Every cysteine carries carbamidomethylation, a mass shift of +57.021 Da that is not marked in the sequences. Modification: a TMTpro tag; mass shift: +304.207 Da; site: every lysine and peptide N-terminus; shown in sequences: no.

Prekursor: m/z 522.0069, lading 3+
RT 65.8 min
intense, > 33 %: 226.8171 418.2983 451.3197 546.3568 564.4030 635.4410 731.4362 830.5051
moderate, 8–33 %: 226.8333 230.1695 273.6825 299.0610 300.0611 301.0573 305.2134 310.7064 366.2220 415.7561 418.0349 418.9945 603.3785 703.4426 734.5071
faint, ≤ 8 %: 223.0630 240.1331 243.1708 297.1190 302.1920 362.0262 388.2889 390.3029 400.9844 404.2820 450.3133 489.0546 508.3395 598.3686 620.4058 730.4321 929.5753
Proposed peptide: IQGQVVALK [99%]
PTMs: only the fixed ones
Chemical formula: C59[13C]14H128N14[15N]4O18
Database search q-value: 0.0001
Residues the ladder does not order: none
Marked peaks: whole tag 305.2134, a1 390.3029, b1 418.2983, y1 451.3197, b2 546.3568, y2 564.4030, b3 603.3785, y3 635.4410, a4 703.4426, b4 731.4362, y4 734.5071, b5 830.5051, b6 929.5753

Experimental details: Peptides were produced with trypsin as the protease. Instrument of acquisition: Orbitrap Fusion Lumos.